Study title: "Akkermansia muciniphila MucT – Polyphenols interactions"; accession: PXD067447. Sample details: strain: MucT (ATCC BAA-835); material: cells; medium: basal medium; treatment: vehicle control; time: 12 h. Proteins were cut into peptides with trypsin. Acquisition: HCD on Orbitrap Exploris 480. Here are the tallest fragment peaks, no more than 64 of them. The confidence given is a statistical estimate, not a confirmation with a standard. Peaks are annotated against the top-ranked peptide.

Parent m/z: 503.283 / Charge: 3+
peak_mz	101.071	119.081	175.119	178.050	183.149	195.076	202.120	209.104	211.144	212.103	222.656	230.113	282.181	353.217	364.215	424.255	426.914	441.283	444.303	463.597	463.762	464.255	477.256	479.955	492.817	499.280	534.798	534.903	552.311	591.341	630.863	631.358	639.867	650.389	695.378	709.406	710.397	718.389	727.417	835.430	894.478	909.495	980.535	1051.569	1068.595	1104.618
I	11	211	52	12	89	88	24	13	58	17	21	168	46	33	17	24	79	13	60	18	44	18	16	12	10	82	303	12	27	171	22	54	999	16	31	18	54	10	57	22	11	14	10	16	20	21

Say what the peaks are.
y1 = 175.119; y3 = 444.303; y3^2 = 222.656; y6 = 727.417; y6^2 = 364.215; y8^2 = 463.762; y9^2 = 499.280; y10 = 1068.595; y10^2 = 534.798; y11^2 = 591.341; y12^2 = 639.867; y12^3 = 426.914; b2 = 230.113; y6-H2O = 709.406; y6-NH3 = 710.397; y8-NH3 = 909.495; y9-NH3 = 980.535; y10-NH3 = 1051.569; y12-H2O^2 = 630.863; y12-NH3^2 = 631.358; y13-NH3^2 = 695.378; b2-H2O = 212.103; a2 = 202.120; internal-PL-CO = 183.149; internal-PL = 211.144; internal-PLA = 282.181; internal-PLAA = 353.217; internal-PLAAA = 424.255; internal-PLAAAQ = 552.311; imm Q = 101.071

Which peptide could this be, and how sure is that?
TQPLAAAQPADLRR 99%